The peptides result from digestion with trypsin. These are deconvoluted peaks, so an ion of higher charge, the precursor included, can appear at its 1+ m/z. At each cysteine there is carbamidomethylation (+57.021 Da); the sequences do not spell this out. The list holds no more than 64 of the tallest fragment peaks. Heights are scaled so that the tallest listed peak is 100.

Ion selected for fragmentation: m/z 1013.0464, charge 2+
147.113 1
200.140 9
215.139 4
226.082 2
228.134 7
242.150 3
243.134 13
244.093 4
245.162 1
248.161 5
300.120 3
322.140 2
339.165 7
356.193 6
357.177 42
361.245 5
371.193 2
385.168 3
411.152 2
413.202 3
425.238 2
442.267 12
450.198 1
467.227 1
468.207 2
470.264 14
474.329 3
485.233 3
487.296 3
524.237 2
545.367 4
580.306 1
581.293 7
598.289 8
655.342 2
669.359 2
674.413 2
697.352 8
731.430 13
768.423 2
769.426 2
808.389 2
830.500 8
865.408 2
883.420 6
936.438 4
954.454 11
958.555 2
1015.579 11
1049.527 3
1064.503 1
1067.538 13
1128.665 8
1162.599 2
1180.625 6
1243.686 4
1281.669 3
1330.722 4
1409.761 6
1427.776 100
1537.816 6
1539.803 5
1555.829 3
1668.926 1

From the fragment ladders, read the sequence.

The precursor is at m/z 1013.0464, its charge is 2+, and its neutral mass is 2024.078 Da.

For the y series, read from the C-terminus and start from water plus a proton (19.018):
y1 147.113: +128.095 = K
y2 248.161: +101.048 = T
y3 361.245: +113.084 = L/I
y4 474.329: +113.084 = L/I
y5 545.367: +71.038 = A
y6 674.413: +129.046 = E
y7 731.430: +57.017 = G
y8 830.500: +99.070 = V
y9 958.555: +128.055 = Q
y10 1015.579: +57.024 = G
y11 1128.665: +113.086 = L/I
y12 1243.686: +115.021 = D
y13 1330.722: +87.036 = S
y14 1427.776: +97.054 = P
y15 1555.829: +128.053 = Q
y16 1668.926: +113.097 = L/I
Interval from the last y ion to the full peptide (MH+): 356.16 = an unread stretch

The b series goes from the N-terminus, and its starting value is a proton (1.007):
b2 243.134: +242.127 = a gap (could be E + L/I, or K + N, in either order)
b3 357.177: +114.043 = N
b4 470.264: +113.087 = L/I
b 1067.538: +597.274 = an unread stretch

From these steps alone: {242.127}NLQPSDLGQVGEALLTK. I and L are not distinguished.

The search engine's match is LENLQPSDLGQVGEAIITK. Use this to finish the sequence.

242.127: LE, 242.127 by calculation
Its calculated mass is 2024.079 Da, and the precursor gives 2024.078.

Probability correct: 99%
Ions assigned: 147.113 y1+, 248.161 y2+, 361.245 y3+, 474.329 y4+, 545.367 y5+, 674.413 y6+, 731.430 y7+, 830.500 y8+, 958.555 y9+, 1015.579 y10+, 1128.665 y11+, 1243.686 y12+, 1330.722 y13+, 1427.776 y14+, 1555.829 y15+, 1668.926 y16+, 243.134 b2+, 357.177 b3+, 470.264 b4+, 1067.538 b10+, 1409.761 y14-H2O+, 1537.816 y15-H2O+, 339.165 b3-H2O+, 580.306 b5-H2O+, 581.293 b5-NH3+, 1049.527 b10-H2O+, 215.139 a2+, 442.267 a4+, 200.140 NL-CO internal, 226.082 EN-H2O internal, 228.134 NL internal, 242.150 LQ internal, 244.093 EN internal, 300.120 PSD internal, 356.193 NLQ internal, 371.193 GEAI internal, 413.202 PSDL internal, 485.233 ENLQ internal